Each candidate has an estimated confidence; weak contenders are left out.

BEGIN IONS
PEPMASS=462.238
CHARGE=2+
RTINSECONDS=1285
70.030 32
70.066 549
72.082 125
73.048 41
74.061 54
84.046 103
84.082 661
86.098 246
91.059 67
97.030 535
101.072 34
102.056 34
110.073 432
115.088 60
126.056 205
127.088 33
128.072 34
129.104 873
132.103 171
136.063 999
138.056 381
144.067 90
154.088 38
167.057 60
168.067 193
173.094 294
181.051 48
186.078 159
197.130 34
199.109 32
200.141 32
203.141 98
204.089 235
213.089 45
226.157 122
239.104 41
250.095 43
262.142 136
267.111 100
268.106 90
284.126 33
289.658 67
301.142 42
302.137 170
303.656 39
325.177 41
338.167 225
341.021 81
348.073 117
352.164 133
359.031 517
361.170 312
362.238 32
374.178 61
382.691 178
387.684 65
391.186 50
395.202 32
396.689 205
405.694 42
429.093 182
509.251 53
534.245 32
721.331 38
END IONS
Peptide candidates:
1. HEKGGPDAL | secure, 99%
Formula: C39H62N12O14
Share of listed intensity explained: 32%
Bond coverage: 5 of 8
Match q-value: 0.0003
Species: Homo sapiens
Residues the ladder does not order: H1-E2, K3-G5
Peak assignments:
mz,ion
132.103,y1
203.141,y2
267.111,b2
509.251,b5
303.656,b6++
721.331,b7
361.170,b7++
396.689,b8++
352.164,b7-H2O++
387.684,b8-H2O++
284.126,int. PDA
70.066,imm(P)
84.046,imm(E-H2O)
84.082,imm(K-NH3)
86.098,imm(L/I)
102.056,imm(E)
110.073,imm(H)

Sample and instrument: Organism of origin: Homo sapiens. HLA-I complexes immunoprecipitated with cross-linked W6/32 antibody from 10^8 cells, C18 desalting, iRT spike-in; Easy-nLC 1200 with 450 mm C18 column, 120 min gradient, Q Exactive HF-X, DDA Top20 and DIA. The analysis was done without digesting the sample with a protease. Fragmentation was carried out by HCD.